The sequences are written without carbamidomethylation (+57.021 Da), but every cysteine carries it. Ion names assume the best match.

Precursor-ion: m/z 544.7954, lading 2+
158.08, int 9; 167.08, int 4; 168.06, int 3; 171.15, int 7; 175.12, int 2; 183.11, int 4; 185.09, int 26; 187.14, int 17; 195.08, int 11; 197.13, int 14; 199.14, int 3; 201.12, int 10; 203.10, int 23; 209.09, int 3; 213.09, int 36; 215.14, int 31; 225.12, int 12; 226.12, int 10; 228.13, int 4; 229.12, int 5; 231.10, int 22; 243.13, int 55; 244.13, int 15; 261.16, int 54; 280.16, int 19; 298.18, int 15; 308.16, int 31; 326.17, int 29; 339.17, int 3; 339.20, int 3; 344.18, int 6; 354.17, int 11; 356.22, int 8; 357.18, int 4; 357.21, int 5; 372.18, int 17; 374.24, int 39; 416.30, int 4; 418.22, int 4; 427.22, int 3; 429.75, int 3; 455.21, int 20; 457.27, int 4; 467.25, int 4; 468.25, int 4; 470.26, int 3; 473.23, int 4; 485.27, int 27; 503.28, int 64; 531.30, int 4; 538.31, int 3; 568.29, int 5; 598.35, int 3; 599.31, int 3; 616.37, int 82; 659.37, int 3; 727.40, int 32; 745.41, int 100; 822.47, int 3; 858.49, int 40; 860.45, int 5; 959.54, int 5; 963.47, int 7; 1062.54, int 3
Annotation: 745.41: y6; 616.37: y5; 503.28: y4; 243.13: int IE; 261.16: y2; 858.49: y7; 374.24: y3; 213.09: b2-H2O; 727.40: y6-H2O; 215.14: int TI; 326.17: b3-H2O; 485.27: y4-H2O; 203.10: a2; 231.10: b2; 455.21: b4-H2O; 372.18: int EIE; 187.14: int TI-CO; 244.13: y2-NH3; 197.13: int TI-H2O; 225.12: int IE-H2O; 354.17: int EIE-H2O; 356.22: int IEI; 344.18: b3; 959.54: y8; 568.29: b5-H2O; 357.21: y3-NH3; 228.13: int LN; 473.23: b4; 357.18: int ELN; 457.27: int TIEI; 429.75: y7^2+; 339.17: int ELN-H2O; 598.35: y5-H2O; 470.26: int IELN
Candidates:
  ETIEIELNK 99%
Formula: C47H81N11O18 | Theoretical neutral mass: 1087.5761 Da | Matched intensity: 79% | Backbone bonds with an ion: 7 of 8 | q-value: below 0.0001 | Protein match: ATP synthase subunit b (atpF, O67526) | Order not fixed by the main ion series: N8-K9

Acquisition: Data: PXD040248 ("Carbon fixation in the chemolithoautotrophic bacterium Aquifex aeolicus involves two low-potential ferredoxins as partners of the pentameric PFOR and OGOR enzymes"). Taxonomy: Aquifex aeolicus. Recorded for this sample: strain: VF5; material: cells; medium: SME mineral medium with thiosulfate under H2/CO2; time: late exponential phase; extract: total protein extract (5% SDS), S-Trap digestion. Digestion: trypsin. Peptides were fragmented with HCD and the spectra were recorded on Q Exactive.